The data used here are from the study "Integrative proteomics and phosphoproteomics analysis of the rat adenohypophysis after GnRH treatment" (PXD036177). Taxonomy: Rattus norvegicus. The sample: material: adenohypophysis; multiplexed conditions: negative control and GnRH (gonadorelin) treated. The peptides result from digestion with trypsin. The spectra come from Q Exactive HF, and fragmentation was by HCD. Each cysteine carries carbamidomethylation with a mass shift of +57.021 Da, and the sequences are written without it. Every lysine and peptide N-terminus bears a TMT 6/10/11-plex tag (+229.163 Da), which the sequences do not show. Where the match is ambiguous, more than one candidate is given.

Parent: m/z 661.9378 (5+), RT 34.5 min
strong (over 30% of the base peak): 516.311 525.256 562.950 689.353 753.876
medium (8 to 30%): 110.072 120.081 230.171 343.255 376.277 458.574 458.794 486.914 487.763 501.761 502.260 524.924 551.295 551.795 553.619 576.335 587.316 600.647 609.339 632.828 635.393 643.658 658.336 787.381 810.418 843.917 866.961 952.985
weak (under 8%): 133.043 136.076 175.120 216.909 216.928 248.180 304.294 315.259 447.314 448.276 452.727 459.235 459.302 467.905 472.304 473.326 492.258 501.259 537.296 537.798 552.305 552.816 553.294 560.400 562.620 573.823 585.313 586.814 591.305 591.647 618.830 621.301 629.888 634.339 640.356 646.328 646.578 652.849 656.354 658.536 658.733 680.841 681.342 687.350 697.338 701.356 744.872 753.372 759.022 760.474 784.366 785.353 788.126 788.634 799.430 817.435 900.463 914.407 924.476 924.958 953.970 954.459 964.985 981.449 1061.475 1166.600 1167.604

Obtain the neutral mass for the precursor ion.
It comes to 3304.653 Da, via (m/z − 1.00728) × 5.

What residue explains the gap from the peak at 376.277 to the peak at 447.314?
The spacing of 71.037 matches alanine (A), whose residue mass is 71.037.

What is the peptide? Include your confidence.
IN[+0.9840]KECCHGDLLECADDRAELAK
P(correct): 90%
Close rivals: none

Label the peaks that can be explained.
110.072  imm H
133.043  imm C(cam)
230.171  intact tag
315.259  a(1)
343.255  b(1)
376.277  y(1)
447.314  y(2)
458.794  y(6)^2
467.905  b(7)^3
486.914  b(8)^3
516.311  y(7)^2
525.256  b(9)^3
552.816  b(5)^2
560.400  y(3)
562.950  b(10)^3
573.823  y(8)^2
600.647  b(11)^3
609.339  y(9)^2
632.828  b(6)^2
643.658  b(12)^3
658.336  parent-H2O^5
658.536  parent-NH3^5
658.733  parent-NH3^5+i
680.841  y(10)-NH3^2
681.342  y(16)^3
689.353  y(10)^2
701.356  b(7)^2
744.872  y(11)-H2O^2
753.876  y(11)^2
759.022  b(15)^3
760.474  y(5)
787.381  b(9)^2
810.418  y(12)^2
843.917  b(10)^2
866.961  y(13)^2
900.463  b(11)^2
924.476  y(14)^2
952.985  y(15)^2
964.985  b(12)^2

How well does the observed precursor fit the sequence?
Computed m/z 661.9365, giving +2.0 ppm error.

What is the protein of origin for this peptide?
Albumin (Alb, P02770), residues 265 to 286.